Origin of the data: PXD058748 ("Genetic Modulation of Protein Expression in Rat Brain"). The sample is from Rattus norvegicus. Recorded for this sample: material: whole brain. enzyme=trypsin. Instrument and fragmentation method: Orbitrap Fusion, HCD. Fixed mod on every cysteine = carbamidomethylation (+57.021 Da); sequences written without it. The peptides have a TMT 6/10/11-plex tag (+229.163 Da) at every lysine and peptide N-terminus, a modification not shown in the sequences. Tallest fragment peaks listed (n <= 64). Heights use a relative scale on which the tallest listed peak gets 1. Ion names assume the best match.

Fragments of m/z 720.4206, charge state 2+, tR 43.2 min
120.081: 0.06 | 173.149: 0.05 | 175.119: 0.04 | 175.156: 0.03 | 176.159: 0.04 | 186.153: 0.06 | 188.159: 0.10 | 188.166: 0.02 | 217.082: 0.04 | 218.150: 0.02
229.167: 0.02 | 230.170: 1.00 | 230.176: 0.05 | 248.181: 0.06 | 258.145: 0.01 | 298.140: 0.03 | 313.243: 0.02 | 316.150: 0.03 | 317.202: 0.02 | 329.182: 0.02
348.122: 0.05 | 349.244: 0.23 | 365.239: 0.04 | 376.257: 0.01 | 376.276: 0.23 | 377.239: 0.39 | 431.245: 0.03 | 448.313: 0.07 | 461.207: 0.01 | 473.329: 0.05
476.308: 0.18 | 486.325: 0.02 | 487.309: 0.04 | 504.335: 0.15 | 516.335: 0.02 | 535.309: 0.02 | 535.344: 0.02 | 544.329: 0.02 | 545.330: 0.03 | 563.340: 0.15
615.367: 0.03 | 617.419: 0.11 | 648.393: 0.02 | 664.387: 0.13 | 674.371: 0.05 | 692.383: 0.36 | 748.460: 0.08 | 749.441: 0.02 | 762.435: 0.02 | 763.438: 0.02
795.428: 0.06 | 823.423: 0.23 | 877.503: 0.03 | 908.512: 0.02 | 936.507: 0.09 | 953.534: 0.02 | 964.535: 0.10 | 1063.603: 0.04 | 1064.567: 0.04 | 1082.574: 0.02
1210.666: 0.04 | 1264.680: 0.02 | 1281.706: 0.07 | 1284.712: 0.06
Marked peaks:
120.081 F immonium
217.082 internal SE
230.170 cleaved tag
298.140 internal VSE-H2O
316.150 internal VSE
348.122 internal SEM
349.244 a_1
376.276 y_1
377.239 b_1
448.313 a_2
461.207 internal SEML
476.308 b_2
486.325 y_2-H2O
487.309 y_2-NH3
504.335 y_2
535.344 a_3
545.330 b_3-H2O
563.340 b_3
617.419 y_3
664.387 a_4
674.371 b_4-H2O
692.383 b_4
748.460 y_4
795.428 a_5
823.423 b_5
877.503 y_5
908.512 a_6
936.507 b_6
964.535 y_6
1063.603 y_7
1064.567 b_7
ID: FVSEMLQK
Confidence: very high, 99%
PTMs: only the fixed ones | Elemental formula: C60[13C]8H112N12[15N]2O17S | Calculated monoisotopic mass: 1438.8260 Da | Precursor error: +0.5 ppm | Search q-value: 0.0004 | Protein match: Guanine deaminase (Gda, Q9WTT6) | Location: 194-201 | Stretches of unproven order: none